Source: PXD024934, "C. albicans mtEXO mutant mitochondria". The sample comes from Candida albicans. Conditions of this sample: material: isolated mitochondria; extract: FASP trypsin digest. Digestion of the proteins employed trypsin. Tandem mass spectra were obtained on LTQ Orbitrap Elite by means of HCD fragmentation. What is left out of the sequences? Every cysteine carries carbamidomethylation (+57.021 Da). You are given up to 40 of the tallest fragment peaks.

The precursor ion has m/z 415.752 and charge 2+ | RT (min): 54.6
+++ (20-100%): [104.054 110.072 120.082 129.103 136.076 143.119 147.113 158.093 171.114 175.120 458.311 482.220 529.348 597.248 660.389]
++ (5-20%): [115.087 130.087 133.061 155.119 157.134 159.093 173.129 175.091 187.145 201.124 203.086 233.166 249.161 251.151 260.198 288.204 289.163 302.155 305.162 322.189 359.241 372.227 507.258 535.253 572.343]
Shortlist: {"AVMAVALR": "99%"}
Modifications: none
Calculated mass: 829.4844 Da
Matched intensity: 48%
Bond coverage: 6 of 7
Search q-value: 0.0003
Assigned peaks: 175.120 y1, 288.204 y2, 359.241 y3, 458.311 y4, 529.348 y5, 660.389 y6, 171.114 b2, 302.155 b3, 158.093 y1-NH3, 322.189 y6-NH3^2, 143.119 a2, 175.091 internal MA-CO, 203.086 internal MA, 104.054 immonium M